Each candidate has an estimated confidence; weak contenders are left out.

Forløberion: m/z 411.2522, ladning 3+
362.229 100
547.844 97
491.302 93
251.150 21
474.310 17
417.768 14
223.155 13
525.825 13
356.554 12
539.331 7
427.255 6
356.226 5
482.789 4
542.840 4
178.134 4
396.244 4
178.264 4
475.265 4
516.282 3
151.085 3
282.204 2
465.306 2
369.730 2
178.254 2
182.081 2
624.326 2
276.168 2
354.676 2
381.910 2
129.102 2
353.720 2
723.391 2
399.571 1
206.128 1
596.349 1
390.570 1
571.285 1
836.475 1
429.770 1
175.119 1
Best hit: HLKIVYRRF
Est. probability: 0.90
Modifications: none
Calculated monoisotopic mass: 1230.7349 Da
Precursor error: -0.1 ppm
Explained intensity: 57%
From protein: Large ribosomal subunit protein eL37 (RPL37, P61927)
Position in protein: 66-74
Taxon: Homo sapiens
Neutral mass: 1230.735 Da
Order not shown by the fragments: I4-F9
Matched peaks:
| m/z | ion |
|---|---|
| 223.155 | a2+ |
| 251.150 | b2+ |
| 427.255 | y6++ |
| 474.310 | b4-H2O+ |
| 482.789 | y7-NH3++ |
| 491.302 | y7++ |
| 539.331 | y8-NH3++ |
| 547.844 | y8++ |
| 624.326 | y4-NH3+ |
| 723.391 | y5-NH3+ |
| 836.475 | y6-NH3+ |

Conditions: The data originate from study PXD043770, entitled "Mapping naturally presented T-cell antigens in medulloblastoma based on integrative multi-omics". The sample originates from Homo sapiens. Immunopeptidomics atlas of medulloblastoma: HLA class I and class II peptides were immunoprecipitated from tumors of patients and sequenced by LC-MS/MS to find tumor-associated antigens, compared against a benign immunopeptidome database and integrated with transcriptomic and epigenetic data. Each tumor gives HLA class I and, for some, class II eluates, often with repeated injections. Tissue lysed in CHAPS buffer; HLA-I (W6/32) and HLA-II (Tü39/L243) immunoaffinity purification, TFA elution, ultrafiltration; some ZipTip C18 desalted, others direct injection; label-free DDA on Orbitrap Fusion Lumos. Conditions of this sample: material: brain tumor tissue; clinical group: medulloblastoma; extract: HLA class I immunoprecipitation (W6/32). These are peptides measured without any protease digest. MS instrument: Orbitrap Fusion Lumos | fragmentation: CID.